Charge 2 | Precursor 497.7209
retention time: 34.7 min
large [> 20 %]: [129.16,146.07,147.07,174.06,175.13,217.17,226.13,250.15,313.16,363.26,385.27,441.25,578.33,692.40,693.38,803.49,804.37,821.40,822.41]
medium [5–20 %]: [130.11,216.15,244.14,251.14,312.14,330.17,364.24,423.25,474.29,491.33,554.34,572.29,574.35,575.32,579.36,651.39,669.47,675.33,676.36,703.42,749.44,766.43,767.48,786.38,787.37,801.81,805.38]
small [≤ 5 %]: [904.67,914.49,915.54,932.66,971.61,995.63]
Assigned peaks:
y2	250.15
y3	363.26
y4	491.33
y5	578.33
y6	692.40
y7	821.40
b1	174.06
y1-18	129.16
y4-17	474.29
y6-17	675.33
y7-17	804.37
a1	146.07
y3 13C	364.24
y5 13C	579.36
y6 13C	693.38
y7-17 13C	805.38
y7 13C	822.41
Suggested sequence: (ac)-MENSQLCK - 99%
Mods: acetylation on the N-terminus
Formula: C39H67N11O15S2
Precursor mass error: +1.3 ppm
Explained intensity: 60%
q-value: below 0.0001
Taxon: Mus musculus
Measured neutral mass: 993.427 Da
Order not fixed by the main ion series: C7-K8

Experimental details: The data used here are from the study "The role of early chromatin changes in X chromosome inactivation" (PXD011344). Derived from Mus musculus. Digestion protease: trypsin. Measured on Orbitrap Fusion (HCD). MS2 resolution: low (0.5 m/z tolerance).